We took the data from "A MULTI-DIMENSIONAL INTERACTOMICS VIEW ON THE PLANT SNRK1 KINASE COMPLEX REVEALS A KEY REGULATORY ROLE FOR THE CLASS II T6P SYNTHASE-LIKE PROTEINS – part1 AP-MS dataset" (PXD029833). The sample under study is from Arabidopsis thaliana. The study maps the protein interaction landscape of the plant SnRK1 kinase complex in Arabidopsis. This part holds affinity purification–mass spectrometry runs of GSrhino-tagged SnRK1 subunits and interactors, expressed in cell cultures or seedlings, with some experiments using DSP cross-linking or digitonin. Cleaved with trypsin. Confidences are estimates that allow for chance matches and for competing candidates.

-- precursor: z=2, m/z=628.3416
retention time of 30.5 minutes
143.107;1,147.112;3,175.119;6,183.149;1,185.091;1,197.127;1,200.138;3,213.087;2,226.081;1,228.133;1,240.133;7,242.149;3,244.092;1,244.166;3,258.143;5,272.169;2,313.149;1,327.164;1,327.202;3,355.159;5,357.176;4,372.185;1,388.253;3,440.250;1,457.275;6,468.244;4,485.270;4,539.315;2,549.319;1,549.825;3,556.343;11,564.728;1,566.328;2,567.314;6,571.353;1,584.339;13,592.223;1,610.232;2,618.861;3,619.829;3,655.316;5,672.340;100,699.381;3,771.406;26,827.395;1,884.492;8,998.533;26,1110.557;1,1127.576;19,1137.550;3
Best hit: KENLVPNTQGR (near certain)
Formula: C52H90N18O18
Precursor mass error: +0.5 ppm
Intensity explained: 87%
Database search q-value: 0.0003
Order not shown by the fragments: P6-G10
Peaks accounted for: [(175.12, "y(1)"), (197.13, "VP internal"), (200.14, "NL-CO internal"), (226.08, "EN-H2O internal"), (228.13, "NL internal"), (240.13, "b(2)-H2O"), (244.09, "EN internal"), (258.14, "b(2)"), (313.15, "PNT internal"), (327.20, "NLV internal"), (355.16, "b(3)-NH3"), (357.18, "ENL internal"), (372.19, "b(3)"), (457.28, "a(4)"), (468.24, "b(4)-NH3"), (485.27, "b(4)"), (556.34, "a(5)"), (566.33, "b(5)-H2O"), (567.31, "b(5)-NH3"), (584.34, "b(5)"), (619.83, "p-NH3++"), (655.32, "y(6)-NH3"), (672.34, "y(6)"), (771.41, "y(7)"), (884.49, "y(8)"), (998.53, "y(9)"), (1110.56, "y(10)-NH3"), (1127.58, "y(10)")]